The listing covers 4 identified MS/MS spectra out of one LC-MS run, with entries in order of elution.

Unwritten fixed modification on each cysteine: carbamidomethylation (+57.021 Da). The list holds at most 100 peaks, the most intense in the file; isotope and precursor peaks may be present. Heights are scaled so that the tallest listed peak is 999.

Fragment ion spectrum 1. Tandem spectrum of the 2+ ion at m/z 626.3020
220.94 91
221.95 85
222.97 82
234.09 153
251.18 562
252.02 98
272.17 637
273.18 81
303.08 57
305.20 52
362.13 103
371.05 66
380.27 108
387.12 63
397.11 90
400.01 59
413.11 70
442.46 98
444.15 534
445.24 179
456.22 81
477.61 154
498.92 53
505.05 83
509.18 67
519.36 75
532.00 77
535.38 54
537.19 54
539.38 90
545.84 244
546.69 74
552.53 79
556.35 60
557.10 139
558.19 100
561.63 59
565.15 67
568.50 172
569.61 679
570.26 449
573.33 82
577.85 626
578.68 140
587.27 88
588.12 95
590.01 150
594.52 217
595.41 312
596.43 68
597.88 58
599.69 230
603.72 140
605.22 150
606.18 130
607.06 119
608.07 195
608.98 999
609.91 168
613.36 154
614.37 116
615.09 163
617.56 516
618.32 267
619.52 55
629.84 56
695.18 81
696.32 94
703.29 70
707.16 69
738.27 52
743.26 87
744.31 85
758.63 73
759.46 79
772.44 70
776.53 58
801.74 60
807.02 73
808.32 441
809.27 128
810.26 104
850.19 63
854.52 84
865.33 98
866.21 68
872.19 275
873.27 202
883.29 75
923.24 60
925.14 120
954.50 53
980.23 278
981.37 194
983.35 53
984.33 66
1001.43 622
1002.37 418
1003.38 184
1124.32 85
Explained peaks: y3 at 387.12 | y4 at 444.15 | y7 at 743.26 | y9 at 1001.43 | y10 2+ at 569.61 | b2 at 251.18 | b3 at 380.27 | b4 at 509.18 | b6 at 695.18 | b7 at 808.32 | b8 at 865.33 | y9-H2O at 983.35 | y9-NH3 at 984.33 | b3-H2O at 362.13 | parent-H2O 2+ at 617.56 | y4 isotope at 445.24 | b7 isotope at 809.27 | b8 isotope at 866.21 | y9 isotope at 1002.37
Proposed peptide: IHEEDAIGPDR (high)
Calculated monoisotopic mass: 1250.5891 Da
Mass error: +0.3 ppm
Bond coverage: 7 of 10
Observed mass: 1250.589 Da
Residues the ladder does not order: D5-A6, P9-R11

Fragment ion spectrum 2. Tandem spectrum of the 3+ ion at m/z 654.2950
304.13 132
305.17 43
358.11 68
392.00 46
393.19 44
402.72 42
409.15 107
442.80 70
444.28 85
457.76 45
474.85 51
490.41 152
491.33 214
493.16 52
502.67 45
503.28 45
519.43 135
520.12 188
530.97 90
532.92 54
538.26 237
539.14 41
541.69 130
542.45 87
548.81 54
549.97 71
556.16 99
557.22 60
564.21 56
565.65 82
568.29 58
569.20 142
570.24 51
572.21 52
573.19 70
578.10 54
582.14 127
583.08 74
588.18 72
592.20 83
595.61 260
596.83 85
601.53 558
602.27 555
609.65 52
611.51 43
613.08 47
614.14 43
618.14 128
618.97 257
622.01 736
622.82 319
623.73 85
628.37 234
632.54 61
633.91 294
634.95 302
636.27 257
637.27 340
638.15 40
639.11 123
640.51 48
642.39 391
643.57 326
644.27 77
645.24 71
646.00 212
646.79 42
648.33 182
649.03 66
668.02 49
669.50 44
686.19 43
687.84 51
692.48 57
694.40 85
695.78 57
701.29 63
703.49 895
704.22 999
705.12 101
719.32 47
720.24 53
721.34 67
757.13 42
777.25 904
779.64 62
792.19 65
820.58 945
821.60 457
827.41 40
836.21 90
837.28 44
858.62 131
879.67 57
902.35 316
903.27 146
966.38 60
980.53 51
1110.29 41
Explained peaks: y9 2+ at 442.80 | y12 2+ at 622.01 | y13 2+ at 703.49 | y14 2+ at 777.25 | y15 2+ at 820.58 | y16 2+ at 902.35 | b4 at 409.15 | b5 at 556.16 | b6 at 719.32 | b8 at 980.53 | b3-H2O at 304.13 | b5-H2O at 538.26 | b6-H2O at 701.29 | y5 or y10 2+ at 491.33 | parent-H2O 3+ at 648.33 | b5-H2O isotope at 539.14
Proposed peptide: GTYSFYCTPHQGAGMVGK (high)
Calculated monoisotopic mass: 1959.8608 Da
Mass error: +1.2 ppm
Bond coverage: 7 of 17
Observed mass: 1959.863 Da
Residues the ladder does not order: G1-T2, C7-T8, H10-K18

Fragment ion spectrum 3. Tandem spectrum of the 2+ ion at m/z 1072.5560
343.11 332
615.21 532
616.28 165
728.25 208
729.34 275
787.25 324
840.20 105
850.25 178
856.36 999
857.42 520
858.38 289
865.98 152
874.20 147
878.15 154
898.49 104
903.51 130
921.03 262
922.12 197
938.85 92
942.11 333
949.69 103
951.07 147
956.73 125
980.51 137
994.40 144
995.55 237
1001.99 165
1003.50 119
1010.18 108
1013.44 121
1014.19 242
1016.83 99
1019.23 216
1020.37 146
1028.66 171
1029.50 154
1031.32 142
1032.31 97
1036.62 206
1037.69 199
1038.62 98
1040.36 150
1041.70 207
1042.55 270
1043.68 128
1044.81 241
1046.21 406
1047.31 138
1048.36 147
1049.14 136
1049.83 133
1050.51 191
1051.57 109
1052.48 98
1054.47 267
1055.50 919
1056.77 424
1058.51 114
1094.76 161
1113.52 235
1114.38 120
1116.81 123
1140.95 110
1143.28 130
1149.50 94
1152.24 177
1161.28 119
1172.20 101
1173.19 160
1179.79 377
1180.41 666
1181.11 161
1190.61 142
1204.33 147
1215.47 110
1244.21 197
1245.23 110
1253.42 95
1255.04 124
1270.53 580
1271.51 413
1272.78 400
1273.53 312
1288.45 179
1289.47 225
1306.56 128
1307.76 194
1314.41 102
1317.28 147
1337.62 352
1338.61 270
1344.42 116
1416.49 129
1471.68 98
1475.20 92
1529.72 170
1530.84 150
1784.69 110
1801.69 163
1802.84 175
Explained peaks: y3 at 343.11 | y6 at 615.21 | y7 at 728.25 | y8 at 856.36 | y10 at 1056.77 | y11 at 1113.52 | y19 2+ at 980.51 | b10 at 1031.32 | b13 at 1288.45 | b14 at 1416.49 | b15 at 1529.72 | b18 at 1801.69 | b10-H2O at 1013.44 | b13-H2O at 1270.53 | y6 isotope at 616.28 | y8 isotope at 857.42 | b10 isotope at 1032.31 | y11 isotope at 1114.38 | b13-H2O isotope at 1271.51 | b15 isotope at 1530.84 | b18 isotope at 1802.84
Proposed peptide: AILVSDAMETGTVQINSAPAR (high)
Calculated monoisotopic mass: 2143.0943 Da
Mass error: +1.5 ppm
Bond coverage: 7 of 20
Observed mass: 2143.097 Da
Residues the ladder does not order: A1-I2, L3-T10, T12-V13, N16-A18, P19-R21

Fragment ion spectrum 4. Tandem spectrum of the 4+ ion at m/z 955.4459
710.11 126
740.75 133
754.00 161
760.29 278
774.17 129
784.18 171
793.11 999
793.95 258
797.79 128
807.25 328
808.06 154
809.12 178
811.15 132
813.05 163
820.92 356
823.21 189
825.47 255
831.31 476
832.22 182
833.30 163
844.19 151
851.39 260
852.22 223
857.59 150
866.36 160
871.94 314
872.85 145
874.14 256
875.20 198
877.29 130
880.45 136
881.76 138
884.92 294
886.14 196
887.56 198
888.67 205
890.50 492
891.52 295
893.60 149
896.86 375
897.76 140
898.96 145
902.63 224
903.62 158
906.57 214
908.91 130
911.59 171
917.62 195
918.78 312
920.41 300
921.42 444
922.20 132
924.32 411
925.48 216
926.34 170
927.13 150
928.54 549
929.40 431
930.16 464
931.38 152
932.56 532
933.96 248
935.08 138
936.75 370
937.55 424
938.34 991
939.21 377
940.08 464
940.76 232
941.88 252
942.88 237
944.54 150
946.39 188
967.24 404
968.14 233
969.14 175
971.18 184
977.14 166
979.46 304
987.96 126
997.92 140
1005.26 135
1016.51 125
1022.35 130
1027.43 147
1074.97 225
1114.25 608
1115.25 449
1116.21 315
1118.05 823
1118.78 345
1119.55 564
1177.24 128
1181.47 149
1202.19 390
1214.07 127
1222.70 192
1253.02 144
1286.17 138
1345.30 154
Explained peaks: y6 at 710.11 | y7 at 807.25 | y8 at 967.24 | y9 at 1114.25 | y20 2+ at 1118.05 | b7 at 760.29 | b8 at 831.31 | b20 2+ at 1074.97 | b24 2+ at 1253.02 | y7 isotope at 808.06 | b8 isotope at 832.22 | y8 isotope at 968.14 | y9 isotope at 1115.25
Proposed peptide: VFADTLLANPDAENIYTSNVEGGLTVFCPMDDAMK (fairly high)
Calculated monoisotopic mass: 3817.7525 Da
Mass error: +0.5 ppm
Bond coverage: 9 of 34
Observed mass: 3817.754 Da
Residues the ladder does not order: V1-L7, N9-I15, Y16-V20, E21-L24, T25-V26, M30-K35

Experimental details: Cleavage enzyme: trypsin. Fragmentation | CID. Fragments were measured at unit resolution, so match them within 0.5 m/z.